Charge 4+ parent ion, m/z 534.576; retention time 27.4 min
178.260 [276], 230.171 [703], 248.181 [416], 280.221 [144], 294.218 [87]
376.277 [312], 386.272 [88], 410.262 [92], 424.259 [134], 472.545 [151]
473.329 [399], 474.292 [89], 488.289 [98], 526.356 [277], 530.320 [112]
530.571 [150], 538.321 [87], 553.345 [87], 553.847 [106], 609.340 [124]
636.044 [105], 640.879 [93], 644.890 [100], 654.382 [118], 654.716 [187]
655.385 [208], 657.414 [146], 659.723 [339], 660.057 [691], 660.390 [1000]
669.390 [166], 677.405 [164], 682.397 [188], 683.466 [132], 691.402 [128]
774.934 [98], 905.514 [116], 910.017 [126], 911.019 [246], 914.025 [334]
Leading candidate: (+229.16)-K(+229.16)MEGAQNQGK(+229.16)K(+229.16)
How sure: high
Alternative assignments: none close
Formula: C81[13C]16H167N21[15N]4O25S; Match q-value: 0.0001
Assigned peaks: y1 +K(+229.16) at 376.277; y8 2+ at 644.890; y10 2+ +ME at 774.934; b1 2+ +(+229.16)-K(+229.16) at 294.218; b3 2+ +ME at 424.259; b5 2+ +GA at 488.289; b7 2+ +QN at 609.340; precursor-NH3 4+ at 530.320; intact tag at 230.171; precursor-NH3 4+ isotope at 530.571

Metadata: The sample material stems from Cricetulus griseus. Sample conditions: tmt channels: CHO-K1-IgG cells, CHL-YN-IgG cells, lung tissue (triplicates); fraction: 24. The digesting enzyme was trypsin. Which instrument and fragmentation? Orbitrap Fusion Lumos and HCD.